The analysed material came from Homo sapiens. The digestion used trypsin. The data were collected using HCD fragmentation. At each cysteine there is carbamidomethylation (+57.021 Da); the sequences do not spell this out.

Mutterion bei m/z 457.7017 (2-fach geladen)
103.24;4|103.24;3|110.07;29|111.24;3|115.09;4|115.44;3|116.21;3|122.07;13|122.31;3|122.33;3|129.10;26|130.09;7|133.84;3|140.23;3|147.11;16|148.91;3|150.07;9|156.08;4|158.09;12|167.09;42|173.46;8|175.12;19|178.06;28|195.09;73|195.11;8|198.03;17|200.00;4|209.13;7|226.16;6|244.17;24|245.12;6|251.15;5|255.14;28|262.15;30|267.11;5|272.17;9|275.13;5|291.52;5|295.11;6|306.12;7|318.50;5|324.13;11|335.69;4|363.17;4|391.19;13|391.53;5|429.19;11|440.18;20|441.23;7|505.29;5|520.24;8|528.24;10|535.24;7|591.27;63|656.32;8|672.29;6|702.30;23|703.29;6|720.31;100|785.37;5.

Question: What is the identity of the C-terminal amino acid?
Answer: Residue: arginine (R).

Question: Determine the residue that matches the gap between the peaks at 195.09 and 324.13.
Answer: A gap of 129.04 fits glutamate (E), residue mass 129.04.

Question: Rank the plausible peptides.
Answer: GHEAEESR
Reliability: confident

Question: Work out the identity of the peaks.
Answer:
| m/z | ion |
|---|---|
| 175.12 | y1 |
| 262.15 | y2 |
| 391.19 | y3 |
| 520.24 | y4 |
| 591.27 | y5 |
| 720.31 | y6 |
| 429.19 | y7++ |
| 195.09 | b2 |
| 324.13 | b3 |
| 158.09 | y1-NH3 |
| 245.12 | y2-NH3 |
| 702.30 | y6-H2O |
| 703.29 | y6-NH3 |
| 306.12 | b3-H2O |
| 167.09 | a2 |
| 267.11 | internal-HE |
| 110.07 | immonium H |

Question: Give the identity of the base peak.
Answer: mz=720.31; ion=y6; description=the last 6 residues (EAEESR), charge 1+